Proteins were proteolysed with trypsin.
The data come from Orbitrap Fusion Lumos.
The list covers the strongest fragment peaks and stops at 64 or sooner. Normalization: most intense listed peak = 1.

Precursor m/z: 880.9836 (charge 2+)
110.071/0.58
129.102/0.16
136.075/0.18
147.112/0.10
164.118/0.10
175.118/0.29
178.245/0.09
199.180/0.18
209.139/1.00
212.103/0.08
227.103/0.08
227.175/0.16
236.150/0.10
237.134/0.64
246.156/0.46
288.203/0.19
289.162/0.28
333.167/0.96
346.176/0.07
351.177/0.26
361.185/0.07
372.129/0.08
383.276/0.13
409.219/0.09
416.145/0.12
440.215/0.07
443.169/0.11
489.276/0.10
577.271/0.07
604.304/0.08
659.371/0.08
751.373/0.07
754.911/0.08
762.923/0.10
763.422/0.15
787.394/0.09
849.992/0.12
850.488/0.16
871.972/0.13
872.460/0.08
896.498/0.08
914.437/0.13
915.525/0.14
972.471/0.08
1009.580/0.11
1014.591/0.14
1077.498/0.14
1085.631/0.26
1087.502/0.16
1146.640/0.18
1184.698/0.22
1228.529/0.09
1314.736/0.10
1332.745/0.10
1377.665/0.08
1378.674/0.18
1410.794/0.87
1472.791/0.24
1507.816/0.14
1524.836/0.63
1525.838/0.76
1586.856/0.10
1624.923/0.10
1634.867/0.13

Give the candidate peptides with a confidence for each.
  HVNPEVAVQKLEELR (0.99)

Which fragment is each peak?
110.071: immonium H, 175.118: y1+, 209.139: a2+, 212.103: NP internal, 227.103: PE internal, 237.134: b2+, 288.203: y2+, 333.167: b3-H2O+, 351.177: b3+, 440.215: VNPE internal, 577.271: b5+, 659.371: y5+, 762.923: y13++, 763.422: y13++ isotope, 871.972: precursor-H2O++, 915.525: y7+, 1014.591: y8+, 1085.631: y9+, 1184.698: y10+, 1410.794: y12+, 1507.816: y13-NH3+, 1524.836: y13+, 1525.838: y13+ isotope, 1586.856: b14+
Another precursor seems to contribute: IGM[+15.9949]ISVHLYRPFSVK/2 at m/z 881.98, with 147.112: y1+, 896.498: y7+, 1009.580: y8+, 1146.640: y9+, 1332.745: y11+